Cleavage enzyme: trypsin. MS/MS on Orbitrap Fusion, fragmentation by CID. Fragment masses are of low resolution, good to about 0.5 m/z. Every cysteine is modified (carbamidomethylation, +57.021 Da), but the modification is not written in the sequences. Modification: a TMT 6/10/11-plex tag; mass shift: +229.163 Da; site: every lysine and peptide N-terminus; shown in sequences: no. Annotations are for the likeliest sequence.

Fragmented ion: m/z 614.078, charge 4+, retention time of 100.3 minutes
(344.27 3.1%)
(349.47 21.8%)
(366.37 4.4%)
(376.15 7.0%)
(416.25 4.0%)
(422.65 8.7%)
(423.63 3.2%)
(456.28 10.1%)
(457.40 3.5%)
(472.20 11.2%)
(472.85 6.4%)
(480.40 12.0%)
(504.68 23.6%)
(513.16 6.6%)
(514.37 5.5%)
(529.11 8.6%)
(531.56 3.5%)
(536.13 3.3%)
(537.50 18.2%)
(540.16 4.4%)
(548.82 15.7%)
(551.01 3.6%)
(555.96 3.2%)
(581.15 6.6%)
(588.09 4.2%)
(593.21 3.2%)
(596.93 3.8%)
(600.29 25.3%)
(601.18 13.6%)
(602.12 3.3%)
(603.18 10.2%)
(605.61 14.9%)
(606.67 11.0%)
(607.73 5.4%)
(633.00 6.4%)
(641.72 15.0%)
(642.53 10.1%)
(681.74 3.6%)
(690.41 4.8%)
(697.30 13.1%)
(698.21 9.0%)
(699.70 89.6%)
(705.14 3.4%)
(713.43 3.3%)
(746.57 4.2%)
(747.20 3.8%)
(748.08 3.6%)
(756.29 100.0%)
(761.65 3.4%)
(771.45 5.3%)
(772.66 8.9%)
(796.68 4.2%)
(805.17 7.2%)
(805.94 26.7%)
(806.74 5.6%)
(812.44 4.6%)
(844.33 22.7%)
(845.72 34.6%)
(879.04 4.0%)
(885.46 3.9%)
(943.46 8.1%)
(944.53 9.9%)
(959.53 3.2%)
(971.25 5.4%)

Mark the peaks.
376.15 y1+
513.16 y2+
959.53 y6+
480.40 y6++
548.82 y7++
641.72 y9++
699.70 y10++
756.29 y11++
537.50 y12+++
879.04 y13++
600.29 b4+
697.30 b5+
943.46 b7+
844.33 b6+ or y5-H2O+

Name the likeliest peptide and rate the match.
LAADPFVLDADHPAYDHK - 99%

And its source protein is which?
Alpha-glucosidase 2 (PAPYR_2703, A0ABQ8UNW1), residues 178 to 195.